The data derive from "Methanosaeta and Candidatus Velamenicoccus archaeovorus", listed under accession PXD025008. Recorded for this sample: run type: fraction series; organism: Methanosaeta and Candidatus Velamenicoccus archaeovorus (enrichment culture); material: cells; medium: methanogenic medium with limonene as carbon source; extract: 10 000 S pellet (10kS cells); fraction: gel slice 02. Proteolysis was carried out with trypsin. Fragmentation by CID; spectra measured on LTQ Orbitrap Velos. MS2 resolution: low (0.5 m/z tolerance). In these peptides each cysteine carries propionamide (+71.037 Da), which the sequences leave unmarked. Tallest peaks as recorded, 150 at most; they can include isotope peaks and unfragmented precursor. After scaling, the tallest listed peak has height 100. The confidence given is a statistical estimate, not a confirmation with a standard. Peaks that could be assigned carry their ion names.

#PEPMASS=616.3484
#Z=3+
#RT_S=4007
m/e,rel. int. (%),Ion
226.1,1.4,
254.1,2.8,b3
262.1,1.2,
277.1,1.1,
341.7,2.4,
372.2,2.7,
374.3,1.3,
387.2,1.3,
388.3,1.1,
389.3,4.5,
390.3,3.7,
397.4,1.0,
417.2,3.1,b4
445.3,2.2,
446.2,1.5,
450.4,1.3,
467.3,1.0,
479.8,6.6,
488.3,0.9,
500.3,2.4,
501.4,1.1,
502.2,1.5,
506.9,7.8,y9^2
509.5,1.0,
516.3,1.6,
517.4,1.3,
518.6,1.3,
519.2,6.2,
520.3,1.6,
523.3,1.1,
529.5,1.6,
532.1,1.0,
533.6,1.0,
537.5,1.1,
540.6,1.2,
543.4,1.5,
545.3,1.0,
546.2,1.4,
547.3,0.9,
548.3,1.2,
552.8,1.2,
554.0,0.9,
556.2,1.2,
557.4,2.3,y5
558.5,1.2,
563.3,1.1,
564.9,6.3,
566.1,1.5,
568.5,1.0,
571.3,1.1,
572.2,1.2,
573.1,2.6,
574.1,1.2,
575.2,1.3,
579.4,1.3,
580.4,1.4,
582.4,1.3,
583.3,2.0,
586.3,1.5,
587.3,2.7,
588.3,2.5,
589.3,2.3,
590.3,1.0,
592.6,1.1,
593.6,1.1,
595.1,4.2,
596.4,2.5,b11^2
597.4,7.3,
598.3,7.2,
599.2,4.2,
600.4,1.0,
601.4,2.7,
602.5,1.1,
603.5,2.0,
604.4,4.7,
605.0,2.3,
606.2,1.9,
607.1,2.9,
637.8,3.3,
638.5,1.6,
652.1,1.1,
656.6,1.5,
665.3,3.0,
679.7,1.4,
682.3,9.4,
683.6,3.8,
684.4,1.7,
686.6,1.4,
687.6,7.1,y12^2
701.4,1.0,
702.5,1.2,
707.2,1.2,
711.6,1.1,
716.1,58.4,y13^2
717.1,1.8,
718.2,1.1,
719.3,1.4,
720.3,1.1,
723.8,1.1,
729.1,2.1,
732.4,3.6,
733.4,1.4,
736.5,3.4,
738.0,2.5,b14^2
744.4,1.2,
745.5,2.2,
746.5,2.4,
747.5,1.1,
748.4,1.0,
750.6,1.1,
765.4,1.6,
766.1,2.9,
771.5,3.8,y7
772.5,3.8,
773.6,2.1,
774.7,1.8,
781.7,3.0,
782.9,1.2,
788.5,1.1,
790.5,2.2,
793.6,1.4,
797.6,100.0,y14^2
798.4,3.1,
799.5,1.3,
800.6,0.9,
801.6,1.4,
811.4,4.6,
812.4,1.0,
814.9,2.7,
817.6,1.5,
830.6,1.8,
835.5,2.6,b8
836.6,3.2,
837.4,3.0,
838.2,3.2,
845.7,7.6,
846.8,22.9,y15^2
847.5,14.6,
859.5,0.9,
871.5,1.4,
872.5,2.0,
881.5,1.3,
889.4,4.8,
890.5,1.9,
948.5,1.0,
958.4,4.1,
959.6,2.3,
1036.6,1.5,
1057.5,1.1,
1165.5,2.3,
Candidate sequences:
#1 GPVYGVM(ox)DLKDVALLIK	very strong, 99%
Mods: oxidation on M7; Calculated monoisotopic mass: 1846.0274 Da; Neutral mass: 1846.023 Da; Order taken from the database: G1-P2, V6-D8, L9-K10, A13-L14, L15-K17